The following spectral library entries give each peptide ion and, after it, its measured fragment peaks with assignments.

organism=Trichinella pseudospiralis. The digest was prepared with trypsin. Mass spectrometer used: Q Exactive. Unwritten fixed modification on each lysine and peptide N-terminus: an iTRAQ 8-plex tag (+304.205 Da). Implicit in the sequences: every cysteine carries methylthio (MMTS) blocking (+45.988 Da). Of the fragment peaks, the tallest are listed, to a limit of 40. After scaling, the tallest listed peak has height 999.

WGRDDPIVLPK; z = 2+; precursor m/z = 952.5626
mz 136.075 | rel 100
mz 141.093 | rel 167
mz 143.099 | rel 115
mz 145.100 | rel 161
mz 145.109 | rel 75
mz 147.108 | rel 180
mz 159.103 | rel 79
mz 162.094 | rel 87
mz 163.097 | rel 106
mz 175.118 | rel 78
mz 201.182 | rel 502
mz 203.121 | rel 83
mz 203.183 | rel 316
mz 205.190 | rel 110
mz 219.193 | rel 351
mz 221.194 | rel 191
mz 226.117 | rel 78
mz 253.079 | rel 124
mz 257.092 | rel 340
mz 305.208 | rel 143 | assignment tag ion
mz 451.313 | rel 245 | assignment y1
mz 467.736 | rel 132 | assignment b5 2+
mz 548.366 | rel 840 | assignment y2
mz 572.802 | rel 107 | assignment b7 2+
mz 622.342 | rel 111 | assignment b8 2+
mz 622.835 | rel 93
mz 661.446 | rel 105 | assignment y3
mz 819.436 | rel 99 | assignment b4
mz 862.474 | rel 107
mz 917.430 | rel 172 | assignment b5-NH3
mz 934.461 | rel 999 | assignment b5
mz 970.651 | rel 157 | assignment y6
mz 1215.675 | rel 103 | assignment a8
mz 1243.669 | rel 109 | assignment b8
mz 1328.752 | rel 174 | assignment a9
mz 1356.744 | rel 228 | assignment b9
mz 1357.773 | rel 127
mz 1471.809 | rel 102
mz 1599.911 | rel 324
mz 1686.928 | rel 76
Estimated probability: 99%

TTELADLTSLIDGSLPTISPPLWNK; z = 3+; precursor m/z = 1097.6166
mz 126.055 | rel 194
mz 138.054 | rel 174
mz 141.092 | rel 112
mz 147.108 | rel 110
mz 181.097 | rel 271 | assignment int PT-H2O
mz 199.107 | rel 177 | assignment int PT
mz 201.123 | rel 172 | assignment int SL
mz 201.181 | rel 113
mz 204.086 | rel 299
mz 219.191 | rel 140
mz 294.179 | rel 164
mz 305.207 | rel 120
mz 399.221 | rel 141 | assignment int LIDG
mz 451.313 | rel 208 | assignment y1
mz 468.250 | rel 217
mz 524.791 | rel 382
mz 529.815 | rel 551 | assignment y6 2+
mz 565.352 | rel 256 | assignment y2
mz 566.304 | rel 183
mz 566.815 | rel 136
mz 575.316 | rel 186
mz 600.819 | rel 414
mz 609.826 | rel 327
mz 636.343 | rel 292 | assignment b3
mz 666.363 | rel 173
mz 749.429 | rel 254 | assignment b4
mz 751.432 | rel 261 | assignment y3
mz 820.466 | rel 311 | assignment b5
mz 935.493 | rel 999 | assignment b6
mz 961.578 | rel 181 | assignment y5
mz 1048.580 | rel 329 | assignment b7
mz 1058.623 | rel 988 | assignment y6
mz 1131.608 | rel 120 | assignment b8-H2O
mz 1145.654 | rel 424 | assignment y7
mz 1149.627 | rel 217 | assignment b8
mz 1200.627 | rel 118
mz 1218.647 | rel 498 | assignment b9-H2O
mz 1236.653 | rel 127 | assignment b9
mz 1331.728 | rel 221 | assignment b10-H2O
mz 1456.835 | rel 362 | assignment y10
Estimated probability: 99%

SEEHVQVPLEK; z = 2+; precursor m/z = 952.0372
mz 110.071 | rel 190 | assignment H immonium
mz 126.054 | rel 387
mz 138.054 | rel 625
mz 141.093 | rel 270
mz 143.101 | rel 350
mz 145.099 | rel 364
mz 147.109 | rel 392
mz 161.110 | rel 85
mz 162.094 | rel 138
mz 163.097 | rel 308
mz 163.110 | rel 209
mz 166.101 | rel 199
mz 168.064 | rel 165
mz 175.119 | rel 129
mz 184.073 | rel 152
mz 201.179 | rel 604
mz 203.182 | rel 682
mz 204.086 | rel 322
mz 219.190 | rel 461
mz 221.193 | rel 359
mz 305.206 | rel 342
mz 323.218 | rel 152
mz 362.228 | rel 132
mz 374.228 | rel 142
mz 392.235 | rel 173 | assignment b1
mz 451.311 | rel 584 | assignment y1
mz 521.278 | rel 255 | assignment b2
mz 562.311 | rel 175
mz 580.347 | rel 135 | assignment y2
mz 650.323 | rel 474 | assignment b3
mz 759.387 | rel 221 | assignment a4
mz 787.382 | rel 726 | assignment b4
mz 790.488 | rel 999 | assignment y4
mz 886.446 | rel 430 | assignment b5
mz 1014.509 | rel 879 | assignment b6
mz 1085.573 | rel 155 | assignment a7
mz 1113.574 | rel 536 | assignment b7
mz 1343.675 | rel 282
mz 1598.835 | rel 299
mz 1762.849 | rel 190
Estimated probability: 99%

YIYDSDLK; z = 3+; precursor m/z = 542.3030
mz 129.102 | rel 26
mz 130.086 | rel 34
mz 136.075 | rel 999 | assignment Y immonium
mz 141.093 | rel 135
mz 141.102 | rel 26
mz 143.100 | rel 45
mz 143.110 | rel 42
mz 145.100 | rel 105
mz 147.109 | rel 205
mz 157.061 | rel 23
mz 175.070 | rel 27 | assignment int DS-CO
mz 185.055 | rel 59 | assignment int DS-H2O
mz 201.123 | rel 59
mz 201.183 | rel 213
mz 203.066 | rel 25 | assignment int DS
mz 203.183 | rel 198
mz 215.121 | rel 27
mz 219.193 | rel 170
mz 221.194 | rel 152
mz 249.159 | rel 32
mz 251.100 | rel 58 | assignment int YD-CO
mz 279.098 | rel 142 | assignment int YD
mz 300.081 | rel 25
mz 304.226 | rel 27
mz 305.207 | rel 176
mz 440.277 | rel 203 | assignment a1
mz 450.308 | rel 24
mz 451.313 | rel 532 | assignment y1
mz 467.273 | rel 63
mz 468.271 | rel 978 | assignment b1
mz 553.364 | rel 105 | assignment a2
mz 564.398 | rel 161 | assignment y2
mz 581.355 | rel 376 | assignment b2
mz 679.426 | rel 28 | assignment y3
mz 744.418 | rel 60 | assignment b3
mz 766.451 | rel 51 | assignment y4
mz 812.949 | rel 188 | assignment parent 2+
mz 859.433 | rel 71 | assignment b4
mz 1061.504 | rel 64 | assignment b6
mz 1624.887 | rel 30 | assignment parent
Estimated probability: 99%